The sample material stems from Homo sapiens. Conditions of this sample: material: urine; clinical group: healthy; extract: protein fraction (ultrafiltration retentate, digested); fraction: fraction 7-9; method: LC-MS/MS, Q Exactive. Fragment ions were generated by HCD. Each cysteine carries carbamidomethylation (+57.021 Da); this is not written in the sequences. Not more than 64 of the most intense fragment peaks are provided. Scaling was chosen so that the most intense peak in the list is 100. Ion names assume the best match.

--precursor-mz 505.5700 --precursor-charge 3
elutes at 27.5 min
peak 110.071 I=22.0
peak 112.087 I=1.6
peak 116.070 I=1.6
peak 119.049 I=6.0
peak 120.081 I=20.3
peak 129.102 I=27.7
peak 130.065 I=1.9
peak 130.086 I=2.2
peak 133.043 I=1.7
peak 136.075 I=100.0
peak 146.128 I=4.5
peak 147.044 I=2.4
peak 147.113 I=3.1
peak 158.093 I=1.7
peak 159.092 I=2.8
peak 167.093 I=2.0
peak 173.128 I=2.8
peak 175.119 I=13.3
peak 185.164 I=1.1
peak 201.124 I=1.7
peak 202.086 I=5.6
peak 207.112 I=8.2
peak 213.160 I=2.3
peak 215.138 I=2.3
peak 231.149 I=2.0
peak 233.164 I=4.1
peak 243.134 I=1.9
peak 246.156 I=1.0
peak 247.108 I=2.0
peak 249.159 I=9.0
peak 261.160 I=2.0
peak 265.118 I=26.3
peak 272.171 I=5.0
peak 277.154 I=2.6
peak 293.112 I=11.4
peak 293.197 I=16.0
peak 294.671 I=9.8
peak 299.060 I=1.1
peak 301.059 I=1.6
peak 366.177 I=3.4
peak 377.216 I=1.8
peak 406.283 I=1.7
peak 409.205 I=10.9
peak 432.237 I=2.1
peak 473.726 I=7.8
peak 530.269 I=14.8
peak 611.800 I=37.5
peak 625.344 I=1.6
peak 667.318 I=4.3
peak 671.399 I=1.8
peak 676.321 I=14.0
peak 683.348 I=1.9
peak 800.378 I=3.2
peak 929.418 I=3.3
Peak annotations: 136.075 Y immonium; 611.800 y10 2+; 265.118 a2; 530.269 y9 2+; 676.321 y11 2+; 175.119 y1; 293.112 b2; 409.205 y7 2+; 294.671 y4 2+; 249.159 YL-CO internal; 473.726 y8 2+; 667.318 y11-H2O 2+; 929.418 y8-NH3; 800.378 y7-NH3; 159.092 W immonium; 277.154 YL internal; 215.138 LE-CO internal; 432.237 y3; 243.134 LE internal; 158.093 y1-NH3; 112.087 R-NH3 immonium; 246.156 y2
Plausible peptides:
- YEYLEGGDRWAR, very high, 99%
Modifications: none
Elemental formula: C68H95N19O21
Calculated monoisotopic mass: 1513.6950 Da
Precursor mass error: -4.5 ppm
Species: Homo sapiens
Neutral mass: 1513.688 Da
Residues the ladder does not order: G6-D8